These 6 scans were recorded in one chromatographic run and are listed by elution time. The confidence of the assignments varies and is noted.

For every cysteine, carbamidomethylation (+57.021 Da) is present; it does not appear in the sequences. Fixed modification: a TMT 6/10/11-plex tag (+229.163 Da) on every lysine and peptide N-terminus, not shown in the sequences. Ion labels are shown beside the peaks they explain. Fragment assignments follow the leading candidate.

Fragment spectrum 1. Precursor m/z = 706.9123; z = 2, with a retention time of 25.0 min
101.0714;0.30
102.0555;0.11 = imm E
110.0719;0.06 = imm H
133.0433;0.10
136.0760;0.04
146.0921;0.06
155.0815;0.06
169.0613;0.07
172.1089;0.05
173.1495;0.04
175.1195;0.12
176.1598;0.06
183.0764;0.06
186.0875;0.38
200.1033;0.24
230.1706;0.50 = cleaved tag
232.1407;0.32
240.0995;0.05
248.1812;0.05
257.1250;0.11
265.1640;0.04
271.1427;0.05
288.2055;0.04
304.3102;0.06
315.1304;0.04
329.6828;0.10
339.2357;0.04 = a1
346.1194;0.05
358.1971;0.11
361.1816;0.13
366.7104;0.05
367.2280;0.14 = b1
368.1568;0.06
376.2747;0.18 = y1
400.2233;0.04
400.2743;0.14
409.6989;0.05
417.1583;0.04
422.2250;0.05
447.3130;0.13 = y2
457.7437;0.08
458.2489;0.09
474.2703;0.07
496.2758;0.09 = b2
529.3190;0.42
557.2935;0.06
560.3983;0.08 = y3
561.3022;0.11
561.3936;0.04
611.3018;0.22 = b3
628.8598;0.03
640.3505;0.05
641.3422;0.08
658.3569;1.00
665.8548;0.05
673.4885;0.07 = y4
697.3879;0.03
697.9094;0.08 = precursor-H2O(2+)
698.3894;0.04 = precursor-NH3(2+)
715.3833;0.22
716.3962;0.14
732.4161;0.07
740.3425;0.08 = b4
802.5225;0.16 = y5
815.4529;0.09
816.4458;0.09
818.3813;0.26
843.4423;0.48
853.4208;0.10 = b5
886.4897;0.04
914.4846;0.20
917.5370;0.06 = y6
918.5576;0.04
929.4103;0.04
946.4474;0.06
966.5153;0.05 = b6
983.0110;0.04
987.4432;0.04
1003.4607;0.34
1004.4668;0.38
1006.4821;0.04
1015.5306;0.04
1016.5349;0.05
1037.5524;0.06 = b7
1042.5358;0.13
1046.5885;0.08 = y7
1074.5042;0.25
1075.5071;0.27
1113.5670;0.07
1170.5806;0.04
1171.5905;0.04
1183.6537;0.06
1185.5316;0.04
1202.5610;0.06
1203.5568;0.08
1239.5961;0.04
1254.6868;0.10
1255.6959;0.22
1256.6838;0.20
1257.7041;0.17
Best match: HEDELLAK
Reliability: fairly confident, 90%
PTMs: only the fixed ones; Calculated mass: 1411.8077 Da; Matched intensity: 19%; Protein's organism: Rattus norvegicus
Likely co-fragmented peptide: GLEEGQAQAGQCPSLEGR (3+, m/z 706.02): y1 175.1195, y2 232.1407, y3 361.1816, b2 400.2743, y4 474.2703, b3 529.3190, y5 561.3022, b4 658.3569, b5 715.3833, y7 818.3813, b6 843.4423, b7 914.4846, y8 946.4474, y9 1003.4607, b8 1042.5358, y10 1074.5042, y11 1202.5610

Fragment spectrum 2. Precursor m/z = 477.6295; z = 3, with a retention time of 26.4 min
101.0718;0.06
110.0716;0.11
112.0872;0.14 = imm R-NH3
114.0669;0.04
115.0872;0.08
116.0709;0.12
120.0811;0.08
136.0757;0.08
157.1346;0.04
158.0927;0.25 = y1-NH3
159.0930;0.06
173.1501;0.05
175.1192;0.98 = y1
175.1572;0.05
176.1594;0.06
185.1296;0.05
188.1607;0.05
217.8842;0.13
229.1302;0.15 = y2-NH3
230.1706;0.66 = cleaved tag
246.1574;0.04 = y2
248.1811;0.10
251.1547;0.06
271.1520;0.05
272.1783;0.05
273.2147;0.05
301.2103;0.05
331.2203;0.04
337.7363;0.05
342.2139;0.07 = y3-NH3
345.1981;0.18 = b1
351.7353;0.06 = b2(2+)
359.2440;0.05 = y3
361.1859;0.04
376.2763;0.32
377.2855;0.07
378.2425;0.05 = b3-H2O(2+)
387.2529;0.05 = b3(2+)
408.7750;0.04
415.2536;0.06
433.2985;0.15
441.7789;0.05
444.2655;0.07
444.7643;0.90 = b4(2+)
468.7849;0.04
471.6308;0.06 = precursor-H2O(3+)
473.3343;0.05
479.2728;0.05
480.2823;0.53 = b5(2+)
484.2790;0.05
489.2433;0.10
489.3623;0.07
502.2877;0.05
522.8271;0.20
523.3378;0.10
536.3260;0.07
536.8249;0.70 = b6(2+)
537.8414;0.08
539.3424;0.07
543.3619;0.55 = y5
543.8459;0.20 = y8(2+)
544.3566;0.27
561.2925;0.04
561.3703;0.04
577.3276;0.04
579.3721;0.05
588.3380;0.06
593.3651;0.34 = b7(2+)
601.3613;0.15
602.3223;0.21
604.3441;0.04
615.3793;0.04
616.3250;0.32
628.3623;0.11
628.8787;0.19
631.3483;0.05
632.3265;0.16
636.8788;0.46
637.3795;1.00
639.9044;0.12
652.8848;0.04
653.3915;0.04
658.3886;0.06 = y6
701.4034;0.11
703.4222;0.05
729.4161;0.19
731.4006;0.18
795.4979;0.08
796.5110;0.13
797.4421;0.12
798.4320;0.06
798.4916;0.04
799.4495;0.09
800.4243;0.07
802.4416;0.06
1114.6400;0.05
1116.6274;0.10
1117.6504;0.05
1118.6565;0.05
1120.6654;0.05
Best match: DKADAILAR
Reliability: confident, 99%
PTMs: only the fixed ones; Calculated mass: 1429.8659 Da; Matched intensity: 43%; Protein's organism: Rattus norvegicus
Likely co-fragmented peptide: ANSNLVLQADR (3+, m/z 477.27): y3 361.1859, b2 415.2536, y4 489.2433, y5 602.3223, b4 616.3250

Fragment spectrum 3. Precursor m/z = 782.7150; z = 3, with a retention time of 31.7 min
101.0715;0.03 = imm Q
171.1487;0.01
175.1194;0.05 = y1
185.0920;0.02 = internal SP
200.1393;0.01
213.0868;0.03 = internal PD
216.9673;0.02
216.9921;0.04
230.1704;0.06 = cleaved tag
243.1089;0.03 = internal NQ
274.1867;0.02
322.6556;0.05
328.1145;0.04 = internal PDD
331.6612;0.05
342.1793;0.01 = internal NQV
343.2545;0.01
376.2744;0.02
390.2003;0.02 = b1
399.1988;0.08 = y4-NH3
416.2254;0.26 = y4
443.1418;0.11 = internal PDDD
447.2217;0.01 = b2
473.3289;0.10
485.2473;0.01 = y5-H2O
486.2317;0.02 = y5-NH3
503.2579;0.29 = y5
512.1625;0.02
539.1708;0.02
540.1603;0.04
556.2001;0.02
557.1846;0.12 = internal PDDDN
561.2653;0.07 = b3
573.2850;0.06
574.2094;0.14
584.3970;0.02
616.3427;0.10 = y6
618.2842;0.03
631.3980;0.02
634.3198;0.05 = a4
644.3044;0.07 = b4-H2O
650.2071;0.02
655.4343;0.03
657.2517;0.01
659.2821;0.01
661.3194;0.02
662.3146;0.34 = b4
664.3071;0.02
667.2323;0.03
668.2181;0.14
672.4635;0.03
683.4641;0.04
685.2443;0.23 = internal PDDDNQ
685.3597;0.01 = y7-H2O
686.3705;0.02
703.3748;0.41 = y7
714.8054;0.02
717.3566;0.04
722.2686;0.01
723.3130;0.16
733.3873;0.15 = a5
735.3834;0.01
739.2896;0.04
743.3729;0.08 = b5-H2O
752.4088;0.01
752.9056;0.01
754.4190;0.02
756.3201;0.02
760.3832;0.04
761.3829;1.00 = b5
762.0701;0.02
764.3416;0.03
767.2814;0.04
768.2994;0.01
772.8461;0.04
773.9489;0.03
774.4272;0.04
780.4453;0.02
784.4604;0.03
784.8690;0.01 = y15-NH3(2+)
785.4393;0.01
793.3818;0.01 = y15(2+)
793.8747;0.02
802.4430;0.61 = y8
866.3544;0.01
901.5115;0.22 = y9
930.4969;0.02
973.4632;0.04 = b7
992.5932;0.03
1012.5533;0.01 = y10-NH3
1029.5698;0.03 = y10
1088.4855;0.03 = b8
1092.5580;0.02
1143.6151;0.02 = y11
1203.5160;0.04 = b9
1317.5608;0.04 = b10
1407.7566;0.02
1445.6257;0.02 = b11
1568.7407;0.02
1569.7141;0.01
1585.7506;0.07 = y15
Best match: CGNTVPDDDNQVVSLSPGSR
Reliability: confident, 99%
PTMs: only the fixed ones; Calculated mass: 2345.1120 Da; Matched intensity: 72%

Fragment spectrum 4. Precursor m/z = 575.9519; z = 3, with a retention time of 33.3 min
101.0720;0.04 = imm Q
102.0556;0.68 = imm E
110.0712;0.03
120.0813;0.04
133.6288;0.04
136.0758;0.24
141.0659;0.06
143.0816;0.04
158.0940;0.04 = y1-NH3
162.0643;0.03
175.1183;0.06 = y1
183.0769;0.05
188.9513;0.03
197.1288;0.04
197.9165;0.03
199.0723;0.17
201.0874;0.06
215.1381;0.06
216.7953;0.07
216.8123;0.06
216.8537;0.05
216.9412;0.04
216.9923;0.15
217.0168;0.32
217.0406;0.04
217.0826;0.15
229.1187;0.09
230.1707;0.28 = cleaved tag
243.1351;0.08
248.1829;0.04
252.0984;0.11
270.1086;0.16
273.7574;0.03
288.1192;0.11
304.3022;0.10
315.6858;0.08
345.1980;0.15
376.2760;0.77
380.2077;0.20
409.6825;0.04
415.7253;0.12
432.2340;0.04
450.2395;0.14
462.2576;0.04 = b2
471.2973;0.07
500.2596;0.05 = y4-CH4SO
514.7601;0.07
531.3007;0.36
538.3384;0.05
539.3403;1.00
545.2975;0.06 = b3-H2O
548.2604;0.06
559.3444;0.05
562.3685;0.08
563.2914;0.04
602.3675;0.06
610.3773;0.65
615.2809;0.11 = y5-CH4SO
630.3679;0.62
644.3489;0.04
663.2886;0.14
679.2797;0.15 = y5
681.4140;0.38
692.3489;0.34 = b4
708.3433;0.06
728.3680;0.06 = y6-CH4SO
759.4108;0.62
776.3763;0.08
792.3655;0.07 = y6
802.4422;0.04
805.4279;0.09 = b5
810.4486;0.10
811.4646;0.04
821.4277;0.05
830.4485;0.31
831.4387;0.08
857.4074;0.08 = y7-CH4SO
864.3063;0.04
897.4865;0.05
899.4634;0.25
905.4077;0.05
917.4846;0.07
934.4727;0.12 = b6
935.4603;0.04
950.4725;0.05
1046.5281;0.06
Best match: TMTELEIDM[+15.9949]NQR
Reliability: leaning, 70%
Next best: TM[+15.9949]TELEIDMNQR - doubtful, 15%
Same sequence; the site is what is uncertain.
Protein's organism: Rattus norvegicus

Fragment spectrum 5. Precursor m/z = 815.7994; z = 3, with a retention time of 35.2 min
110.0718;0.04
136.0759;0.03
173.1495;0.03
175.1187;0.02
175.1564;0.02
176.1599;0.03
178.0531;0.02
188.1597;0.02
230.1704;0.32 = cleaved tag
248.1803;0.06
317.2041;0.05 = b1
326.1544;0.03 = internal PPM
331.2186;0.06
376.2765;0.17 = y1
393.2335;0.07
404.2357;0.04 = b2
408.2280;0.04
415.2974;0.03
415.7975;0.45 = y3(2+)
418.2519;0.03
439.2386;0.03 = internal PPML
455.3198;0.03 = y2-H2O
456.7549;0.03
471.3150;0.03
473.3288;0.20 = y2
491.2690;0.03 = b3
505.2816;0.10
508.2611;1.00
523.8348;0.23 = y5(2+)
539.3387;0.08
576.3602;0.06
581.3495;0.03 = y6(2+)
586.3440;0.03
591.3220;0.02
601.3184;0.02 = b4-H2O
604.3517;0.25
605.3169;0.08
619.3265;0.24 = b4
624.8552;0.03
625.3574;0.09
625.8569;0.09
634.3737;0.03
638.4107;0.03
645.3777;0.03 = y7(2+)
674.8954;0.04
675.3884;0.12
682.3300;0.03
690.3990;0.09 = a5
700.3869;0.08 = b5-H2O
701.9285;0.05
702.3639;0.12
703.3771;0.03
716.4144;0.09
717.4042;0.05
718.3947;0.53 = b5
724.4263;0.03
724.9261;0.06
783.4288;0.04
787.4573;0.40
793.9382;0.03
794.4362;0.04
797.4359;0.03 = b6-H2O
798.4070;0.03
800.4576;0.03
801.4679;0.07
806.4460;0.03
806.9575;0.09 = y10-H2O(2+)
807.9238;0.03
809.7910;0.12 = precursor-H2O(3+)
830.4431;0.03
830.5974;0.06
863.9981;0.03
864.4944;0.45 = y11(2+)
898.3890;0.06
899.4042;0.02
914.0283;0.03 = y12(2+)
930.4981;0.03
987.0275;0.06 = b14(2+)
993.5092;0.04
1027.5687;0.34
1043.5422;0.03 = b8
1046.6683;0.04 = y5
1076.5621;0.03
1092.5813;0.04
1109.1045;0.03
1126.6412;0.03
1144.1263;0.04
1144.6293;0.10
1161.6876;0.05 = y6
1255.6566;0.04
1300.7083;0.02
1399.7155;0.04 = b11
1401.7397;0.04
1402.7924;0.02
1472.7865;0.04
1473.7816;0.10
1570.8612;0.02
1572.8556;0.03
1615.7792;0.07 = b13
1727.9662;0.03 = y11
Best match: SSSQVPPMLQDTDKPK
Reliability: fairly confident, 90%
PTMs: only the fixed ones; Calculated mass: 2444.3553 Da; Matched intensity: 42%; Protein's organism: Rattus norvegicus
Likely co-fragmented peptide: TSSVPEYVYK (2+, m/z 815.96): b2 418.2519, b3 505.2816, y2 539.3387, b4 604.3517, y3 638.4107, y4 801.4679, b6 830.4431, b7 993.5092, y6 1027.5687, b8 1092.5813, y7 1126.6412, y9 1300.7083

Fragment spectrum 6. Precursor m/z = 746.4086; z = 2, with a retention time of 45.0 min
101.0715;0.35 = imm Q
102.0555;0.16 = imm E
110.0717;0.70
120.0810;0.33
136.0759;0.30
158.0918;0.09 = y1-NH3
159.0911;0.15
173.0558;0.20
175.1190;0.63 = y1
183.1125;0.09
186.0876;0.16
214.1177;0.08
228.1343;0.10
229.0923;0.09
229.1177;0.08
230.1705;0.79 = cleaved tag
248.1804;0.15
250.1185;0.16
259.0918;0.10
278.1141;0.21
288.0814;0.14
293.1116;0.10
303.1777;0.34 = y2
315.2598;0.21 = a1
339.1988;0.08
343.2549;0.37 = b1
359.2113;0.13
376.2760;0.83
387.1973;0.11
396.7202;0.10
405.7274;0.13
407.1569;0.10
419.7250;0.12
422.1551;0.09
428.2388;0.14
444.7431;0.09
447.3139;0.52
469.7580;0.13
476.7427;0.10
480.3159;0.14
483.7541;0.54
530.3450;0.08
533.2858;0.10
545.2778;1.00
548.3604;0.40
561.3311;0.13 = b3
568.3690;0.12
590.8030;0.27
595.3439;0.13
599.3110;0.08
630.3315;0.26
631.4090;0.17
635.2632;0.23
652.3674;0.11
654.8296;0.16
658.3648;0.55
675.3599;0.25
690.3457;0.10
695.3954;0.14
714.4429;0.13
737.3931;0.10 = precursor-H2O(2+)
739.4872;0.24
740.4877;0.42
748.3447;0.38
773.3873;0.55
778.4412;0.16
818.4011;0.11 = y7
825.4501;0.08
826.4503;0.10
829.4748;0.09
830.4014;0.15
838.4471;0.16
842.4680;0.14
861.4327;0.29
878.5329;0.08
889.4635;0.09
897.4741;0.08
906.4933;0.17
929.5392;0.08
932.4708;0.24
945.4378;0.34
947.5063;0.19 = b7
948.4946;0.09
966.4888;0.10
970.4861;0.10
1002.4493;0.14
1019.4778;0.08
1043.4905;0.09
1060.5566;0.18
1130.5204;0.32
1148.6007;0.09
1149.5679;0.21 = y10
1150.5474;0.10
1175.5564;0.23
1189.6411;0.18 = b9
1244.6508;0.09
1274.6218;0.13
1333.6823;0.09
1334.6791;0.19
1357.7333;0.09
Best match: LSMLSGELEQR
Reliability: fairly confident, 90%
PTMs: only the fixed ones; Calculated mass: 1490.7966 Da; Matched intensity: 19%; Protein's organism: Rattus norvegicus

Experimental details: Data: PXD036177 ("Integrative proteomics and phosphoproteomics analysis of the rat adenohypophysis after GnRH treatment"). Sample source (organism): Rattus norvegicus. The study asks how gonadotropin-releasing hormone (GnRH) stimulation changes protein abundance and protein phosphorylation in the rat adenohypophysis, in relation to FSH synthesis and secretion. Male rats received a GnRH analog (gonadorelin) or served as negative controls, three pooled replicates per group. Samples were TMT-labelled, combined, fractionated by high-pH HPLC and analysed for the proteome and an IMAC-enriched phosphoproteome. Recorded for this sample: material: adenohypophysis; multiplexed conditions: negative control and GnRH (gonadorelin) treated. Digestion of the proteins employed trypsin. These are HCD spectra acquired on Q Exactive HF.